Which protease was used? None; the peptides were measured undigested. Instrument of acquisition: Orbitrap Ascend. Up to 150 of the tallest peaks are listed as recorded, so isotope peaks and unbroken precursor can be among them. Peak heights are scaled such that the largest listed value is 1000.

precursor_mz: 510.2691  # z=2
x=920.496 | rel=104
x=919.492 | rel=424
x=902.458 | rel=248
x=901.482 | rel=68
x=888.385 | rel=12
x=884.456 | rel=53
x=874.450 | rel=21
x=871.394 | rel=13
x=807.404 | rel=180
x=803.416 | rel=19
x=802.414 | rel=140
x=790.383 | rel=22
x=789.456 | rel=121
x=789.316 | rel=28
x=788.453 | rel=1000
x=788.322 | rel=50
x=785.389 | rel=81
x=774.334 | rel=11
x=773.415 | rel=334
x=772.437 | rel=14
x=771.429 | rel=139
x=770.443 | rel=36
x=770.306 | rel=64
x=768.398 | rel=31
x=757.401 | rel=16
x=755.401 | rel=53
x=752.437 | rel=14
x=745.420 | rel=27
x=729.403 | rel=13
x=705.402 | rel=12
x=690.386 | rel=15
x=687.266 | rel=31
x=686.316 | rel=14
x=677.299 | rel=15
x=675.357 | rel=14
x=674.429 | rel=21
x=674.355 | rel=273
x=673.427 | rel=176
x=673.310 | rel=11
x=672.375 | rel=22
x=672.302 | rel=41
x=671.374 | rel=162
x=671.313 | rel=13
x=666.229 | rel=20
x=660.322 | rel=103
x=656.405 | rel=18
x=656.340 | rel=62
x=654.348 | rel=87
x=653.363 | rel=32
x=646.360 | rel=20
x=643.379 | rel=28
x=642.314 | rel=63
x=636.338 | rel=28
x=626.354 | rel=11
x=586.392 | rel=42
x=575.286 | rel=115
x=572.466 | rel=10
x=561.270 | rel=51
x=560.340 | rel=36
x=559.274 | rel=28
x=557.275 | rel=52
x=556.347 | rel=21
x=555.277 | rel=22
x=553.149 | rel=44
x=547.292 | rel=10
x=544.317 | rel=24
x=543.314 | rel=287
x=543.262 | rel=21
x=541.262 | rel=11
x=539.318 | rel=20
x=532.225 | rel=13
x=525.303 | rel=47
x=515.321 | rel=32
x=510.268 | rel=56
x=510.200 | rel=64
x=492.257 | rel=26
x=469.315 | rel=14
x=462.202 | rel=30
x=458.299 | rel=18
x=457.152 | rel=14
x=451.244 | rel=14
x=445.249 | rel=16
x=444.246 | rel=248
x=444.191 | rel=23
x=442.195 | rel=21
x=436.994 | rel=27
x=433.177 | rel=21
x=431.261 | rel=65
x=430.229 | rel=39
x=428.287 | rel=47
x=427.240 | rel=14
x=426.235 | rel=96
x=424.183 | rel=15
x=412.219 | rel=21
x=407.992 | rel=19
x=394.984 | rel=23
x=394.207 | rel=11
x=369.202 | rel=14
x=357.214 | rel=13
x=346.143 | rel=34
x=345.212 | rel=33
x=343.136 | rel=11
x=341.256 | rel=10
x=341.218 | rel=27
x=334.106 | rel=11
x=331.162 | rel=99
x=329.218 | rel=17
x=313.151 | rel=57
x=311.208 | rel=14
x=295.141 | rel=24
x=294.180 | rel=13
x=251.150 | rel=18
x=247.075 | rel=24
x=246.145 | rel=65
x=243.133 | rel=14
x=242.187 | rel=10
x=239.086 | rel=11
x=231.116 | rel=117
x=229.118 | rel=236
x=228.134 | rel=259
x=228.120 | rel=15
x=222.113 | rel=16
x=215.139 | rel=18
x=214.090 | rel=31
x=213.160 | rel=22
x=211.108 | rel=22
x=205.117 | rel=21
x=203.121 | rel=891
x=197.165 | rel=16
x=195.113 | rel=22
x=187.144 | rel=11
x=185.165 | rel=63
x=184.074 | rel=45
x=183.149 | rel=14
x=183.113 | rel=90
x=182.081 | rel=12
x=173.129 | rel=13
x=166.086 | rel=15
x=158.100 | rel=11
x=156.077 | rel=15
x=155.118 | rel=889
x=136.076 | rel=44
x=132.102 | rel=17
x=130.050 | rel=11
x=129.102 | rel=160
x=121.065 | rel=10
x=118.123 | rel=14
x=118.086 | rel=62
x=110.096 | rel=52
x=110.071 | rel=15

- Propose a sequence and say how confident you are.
  1. KLDSDTLEV: 95%

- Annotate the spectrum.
  118.086 -> y1, 229.118 -> y2-H2O, 242.187 -> b2, 329.218 -> a3, 357.214 -> b3, 426.235 -> b4-H2O, 427.240 -> b4-H2O iso1, 444.246 -> b4, 445.249 -> b4 iso1, 510.268 -> parent 2+, 541.262 -> b5-H2O, 559.274 -> b5, 642.314 -> b6-H2O, 660.322 -> b6, 755.401 -> b7-H2O, 773.415 -> b7, 874.450 -> a8, 902.458 -> b8
Probable second peptide in the scan: VMDSKIVQV (2+), giving 231.116 -> b2, 246.145 -> y2, 345.212 -> y3, 346.143 -> b3, 433.177 -> b4, 458.299 -> y4, 561.270 -> b5, 586.392 -> y5, 673.427 -> y6, 674.355 -> b6, 788.453 -> y7, 901.482 -> b8, 919.492 -> y8